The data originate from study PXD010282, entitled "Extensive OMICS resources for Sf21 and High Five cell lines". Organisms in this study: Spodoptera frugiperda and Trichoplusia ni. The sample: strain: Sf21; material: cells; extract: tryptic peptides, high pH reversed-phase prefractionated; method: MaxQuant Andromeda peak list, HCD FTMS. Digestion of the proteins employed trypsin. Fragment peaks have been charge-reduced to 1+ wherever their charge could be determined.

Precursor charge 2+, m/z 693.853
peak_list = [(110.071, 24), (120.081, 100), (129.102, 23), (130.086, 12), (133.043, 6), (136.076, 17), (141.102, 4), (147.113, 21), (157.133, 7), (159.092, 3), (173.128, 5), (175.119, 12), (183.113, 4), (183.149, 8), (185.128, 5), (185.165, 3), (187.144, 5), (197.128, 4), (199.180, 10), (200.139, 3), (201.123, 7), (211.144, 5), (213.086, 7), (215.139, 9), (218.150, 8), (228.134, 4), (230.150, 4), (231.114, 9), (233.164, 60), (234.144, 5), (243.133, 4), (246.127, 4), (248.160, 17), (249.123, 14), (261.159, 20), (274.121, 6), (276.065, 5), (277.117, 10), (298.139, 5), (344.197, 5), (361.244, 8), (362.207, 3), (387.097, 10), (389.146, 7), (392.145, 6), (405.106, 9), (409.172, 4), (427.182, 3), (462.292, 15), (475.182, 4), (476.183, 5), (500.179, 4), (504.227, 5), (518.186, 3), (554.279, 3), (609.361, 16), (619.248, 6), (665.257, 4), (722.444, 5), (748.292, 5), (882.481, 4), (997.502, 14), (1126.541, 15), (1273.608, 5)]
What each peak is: 120.081 [immonium F], 129.102 [y1-H2O], 130.086 [y1-NH3], 133.043 [immonium C(cam)], 147.113 [y1], 187.144 [TI-CO internal], 197.128 [TI-H2O internal], 215.139 [TI internal], 230.150 [y2-H2O], 231.114 [FT-H2O internal], 233.164 [a2], 246.127 [C[+57.0215]I-CO internal], 248.160 [y2], 249.123 [FT internal], 261.159 [b2], 274.121 [C[+57.0215]I internal], 276.065 [DC[+57.0215] internal], 277.117 [FE internal], 361.244 [y3], 362.207 [a3], 387.097 [EDC[+57.0215]-H2O internal], 389.146 [DC[+57.0215]I internal], 392.145 [FED internal], 405.106 [EDC[+57.0215] internal], 462.292 [y4], 609.361 [y5], 665.257 [b5], 722.444 [y6], 882.481 [y7], 997.502 [y8], 1126.541 [y9], 1273.608 [y10]
Potential peptides:
* IFEDC[+57.0215]IFTITK: very strong, 99%
Theoretical neutral mass: 1385.6901 Da
Bonds covered: 10 of 10
Precursor neutral mass: 1385.691 Da
Cleavage: one end was not made by the enzyme
Stretches of unproven order: none